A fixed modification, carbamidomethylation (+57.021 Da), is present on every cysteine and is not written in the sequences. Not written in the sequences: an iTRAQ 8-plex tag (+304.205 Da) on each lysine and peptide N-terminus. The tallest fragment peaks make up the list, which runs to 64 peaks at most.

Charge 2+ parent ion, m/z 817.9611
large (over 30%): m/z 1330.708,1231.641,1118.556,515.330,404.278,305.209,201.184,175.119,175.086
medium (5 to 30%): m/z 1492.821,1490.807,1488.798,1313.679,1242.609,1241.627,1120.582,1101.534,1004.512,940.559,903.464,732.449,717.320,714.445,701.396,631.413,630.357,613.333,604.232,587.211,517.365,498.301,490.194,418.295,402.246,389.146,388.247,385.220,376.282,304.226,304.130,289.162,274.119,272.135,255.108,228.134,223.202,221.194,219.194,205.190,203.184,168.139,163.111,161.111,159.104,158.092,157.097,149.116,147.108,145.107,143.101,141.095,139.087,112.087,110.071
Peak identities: 112.087 = imm. R-NH3, 158.092 = y1-NH3, 175.119 = y1, 228.134 = internal IN, 272.135 = y2-NH3, 274.119 = internal W(+15.99)A, 289.162 = y2, 304.130 = internal TW(+15.99), 376.282 = a1, 385.220 = y3-NH3, 389.146 = internal W(+15.99)AD, 402.246 = y3, 404.278 = b1, 490.194 = internal TW(+15.99)AD, 498.301 = y4-NH3, 515.330 = y4, 517.365 = b2, 613.333 = y5-NH3, 630.357 = y5, 631.413 = b3, 701.396 = y6, 714.445 = b4-H2O, 732.449 = b4, 903.464 = y7, 1004.512 = y8, 1101.534 = y9-NH3, 1118.556 = y9, 1120.582 = b7, 1231.641 = y10
Matches:
1. VINTW(+15.99)ADIINR, 90%
Elemental formula: C66[13C]7H119N20[15N]O21; Precursor error: -1.1 ppm; Share of listed intensity explained: 57%; Backbone bonds with an ion: 10 of 10; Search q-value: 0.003; Species: Phaeodactylum tricornutum; Neutral mass: 1633.908 Da; Residues the ladder does not order: none

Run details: The analysed material came from Phaeodactylum tricornutum. The proteins underwent trypsin digestion. The data come from LTQ Orbitrap Velos.